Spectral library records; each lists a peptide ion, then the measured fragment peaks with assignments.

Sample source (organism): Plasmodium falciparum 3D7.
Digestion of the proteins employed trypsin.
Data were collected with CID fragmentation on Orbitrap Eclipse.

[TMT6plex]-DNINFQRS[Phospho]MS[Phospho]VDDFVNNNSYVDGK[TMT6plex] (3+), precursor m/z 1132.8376
433.2975 12 y2
548.3247 3 y3
559.3018 2 b7++
593.8134 2 b8-H3PO4++
647.3928 3 y4
659.3328 5 b9-H3PO4++
686.3688 2 b4
693.8443 2
694.3443 2
742.8325 2 b10-H3PO4++
743.3798 2 y11++
792.3680 5 b11-H3PO4++
800.8913 4 y12++
801.3930 5 y12++ iso1
810.4572 2 y5
849.8814 7 b12-H3PO4++
858.4048 6 y13++
858.9053 7 y13++ iso1
897.4893 6 y6
898.8724 4 b12++
907.3929 10 b13-H3PO4++
956.3822 4 b13++
961.4954 3 b6
980.9287 2 b14-H3PO4++
1011.5318 2 y7
1030.4554 3 b15-H3PO4++
1055.8461 2
1056.1776 8
1061.5184 2
1061.8506 20
1067.5212 17
1067.8555 100
1073.8597 6
1074.7338 2
1079.4536 3 b15++
1082.8312 2
1108.7544 2
1109.0059 3
1113.9246 3
1202.0254 3
1239.6185 6 y9
1251.0157 2
1338.6879 2 y10
1376.1177 2 b21-H3PO4++
1376.6171 5 b21-H3PO4++ iso1
1384.6322 2
1385.1342 8
1425.1121 3
1425.6079 7
1429.1853 2
1433.6208 3 b22-H3PO4++
1434.1238 13
1468.7308 2 y11-NH3
1469.6945 2
1478.1744 3
1482.6108 2 b22++
1483.1119 8
1485.7545 10 y11
1486.7554 11 y11 iso1
1527.1653 2
1583.7559 2 y12-NH3
1600.7827 7 y12
1715.8090 3 y13
1716.8070 4 y13 iso1
Reliability: confident

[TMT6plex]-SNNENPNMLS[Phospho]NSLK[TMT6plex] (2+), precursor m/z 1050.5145
376.2757 18 y1
431.2456 4 b2
489.3602 8 y2
545.2884 11 b3
576.3919 10 y3
646.3364 10 a4
674.3312 44 b4
690.4352 22 y4
759.4567 25 y5-H3PO4
760.3792 8 a5
770.3613 5 b5-H2O
771.3481 15 b5-NH3
788.3743 98 b5
857.4325 5 y5
872.5406 35 y6-H3PO4
885.4274 7 b6
923.9691 4
952.4825 10
952.9800 64
961.9880 9
977.5146 4
978.0070 6
979.0149 12
982.4435 8 b7-NH3
983.5154 11
984.0073 40
986.5217 15
992.5202 53
993.0129 99
1010.5316 30
1011.4133 5
1017.8291 15
1018.1767 14
1025.9810 7
1026.2229 5
1030.8076 9
1032.5012 4
1032.9944 12
1034.4541 5
1102.5170 6 a8
1117.6246 9 y8-H3PO4
1130.5111 32 b8
1196.6656 9
1197.6516 9
1214.6774 100 y9-H3PO4
1226.5670 5 b9-NH3
1243.5955 27 b9
1311.6924 9
1312.6354 38
1328.7206 42 y10-H3PO4
1426.6742 16
1439.7535 6
1457.7618 7 y11-H3PO4
1513.6908 8 b12-H3PO4
1571.8057 6 y12-H3PO4
1608.7688 5
1609.7527 7
1626.7743 21 b13-H3PO4
1644.7864 7
1706.7441 5 b13-H2O
1772.8782 9
1829.9016 11
1844.9207 8
1846.9272 23
Reliability: confident

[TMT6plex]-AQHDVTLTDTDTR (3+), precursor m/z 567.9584
181.5752 1
181.5845 3
230.1698 1 intact tag
276.1667 11 y2
283.6663 2 b3++
341.1796 18 b4++
376.2759 2
376.7163 5
390.7139 13 b5++
419.2242 1
429.2664 2 b2
432.2325 14 b6-H2O++
441.2377 9 b6++
461.8069 3
463.3082 1
483.7830 1
488.7744 8 b7-H2O++
492.2413 3 y4
496.6218 1
496.9530 1
497.7796 4 b7++
501.9585 1
502.2934 12
504.9171 1
508.2971 2
508.6307 3
509.8100 2
510.2969 6
510.7875 1
517.2955 2
518.7992 9
519.3016 100
520.6319 1
520.9670 1
523.6017 1
528.3071 5
528.9614 2
529.2943 8
539.2977 3 b8-H2O++
543.5441 1
548.3041 2 b8++
553.2925 5
555.9498 2
558.8016 1
559.2839 2
559.7744 2 y10-H2O++
561.9539 6 precursor-H2O+++
605.8169 5 b9++
607.2682 4 y5
681.3518 1 b4
704.8489 6 b11-H2O++
708.3160 14 y6
713.8542 20 b11++
780.4197 1 b5
821.3987 7 y7
922.4471 12 y8
1021.5156 2 y9
Reliability: confident

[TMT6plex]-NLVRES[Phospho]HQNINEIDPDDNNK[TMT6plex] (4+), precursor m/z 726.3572
230.1699 3 intact tag
376.2759 12 y1
448.7200 2
457.2327 10 y6-H2O++
457.7255 17 y6-NH3++
465.7371 4
466.2382 75 y6++
490.3195 11 y2
514.7474 3 y7-H2O++
515.2397 6 y7-NH3++
523.7520 19 y7++
534.6171 2
580.2938 2 y8++
581.9516 25 b12+++
604.3629 8 y3
610.3147 6
619.3635 4
619.6471 14 b13+++
625.3296 10
640.3508 2
651.9852 3
652.3154 5
657.6547 4
657.9883 66 b14+++
661.0156 3
676.0151 2
677.3807 3
685.0074 2
690.3396 5 b15+++
693.1008 3
693.3533 4
693.6878 6
694.0329 6
706.7024 3
707.1528 2
709.9973 3
710.1622 3
717.5992 6
717.8489 4
719.3879 6 y4
750.8818 4 b10++
767.0255 13 b17+++
788.4000 2
805.0378 11 b18+++
807.9048 3 b11++
834.4144 3 y5
843.0528 15 b19+++
872.4227 11 b12++
879.9774 3 b13-H3PO4++
905.6078 2
905.8632 2
913.4591 3 y6-H2O
914.4446 8 y6-NH3
928.9658 28 b13++
931.4691 27 y6
937.4904 16 b14-H3PO4++
977.4720 3 b14-H2O++
977.9698 7 b14-NH3++
985.9759 3
986.4791 100 b14++
1018.5156 2
1029.4712 3 y7-NH3
1046.4960 14 y7
1092.5173 2 b16++
Reliability: confident

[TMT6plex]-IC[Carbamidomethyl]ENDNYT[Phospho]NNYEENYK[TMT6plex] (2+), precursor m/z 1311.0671
376.2754 4 y1
503.2844 3 b2
539.3392 7 y2
632.3276 10 b3
653.3821 16 y3
746.3713 8 b4
764.4098 5 y4-H2O
782.4252 20 y4
843.3873 5 b5-H2O
844.3734 4 b5-NH3
860.4003 4
861.3975 100 b5
893.4577 4 y5-H2O
911.4678 12 y5
975.4406 15 b6
1074.5321 15 y6
1138.5049 18 b7
1171.5505 4 y7-NH3
1188.5741 17 y7
1204.5195 4
1208.0626 4
1213.0936 4
1216.5739 6
1221.5427 51 b8-H3PO4
1231.0656 3
1231.5605 6
1236.0493 4
1239.5679 12
1244.0702 8
1244.5623 47
1248.0823 4
1271.0862 39
1284.5991 4 y8-H2O
1285.5908 25 y8-NH3
1293.5503 12
1302.6160 8 y8
1335.5857 12 b9-H3PO4
1368.6278 4
1385.6556 17 y9-H3PO4
1433.5718 3 b9
1449.6262 7 b10-H3PO4
1483.6326 3 y9
1547.6056 4 b10
1548.7175 14 y10-H3PO4
1612.6921 6 b11-H3PO4
1644.7531 5
1645.7356 21
1662.7614 64 y11-H3PO4
1710.6667 3 b11
1724.7085 5
1741.7346 12 b12-H3PO4
1759.7599 4
1760.7418 31 y11
1777.7915 6 y12-H3PO4
1839.7111 7 b12
1853.7510 5
1870.7783 12 b13-H3PO4
1874.8062 5
1875.7809 3 y12
1891.8325 9 y13-H3PO4
1967.7970 4
1968.7626 6 b13
1984.8219 7 b14-H3PO4
1989.8114 3 y13
Reliability: confident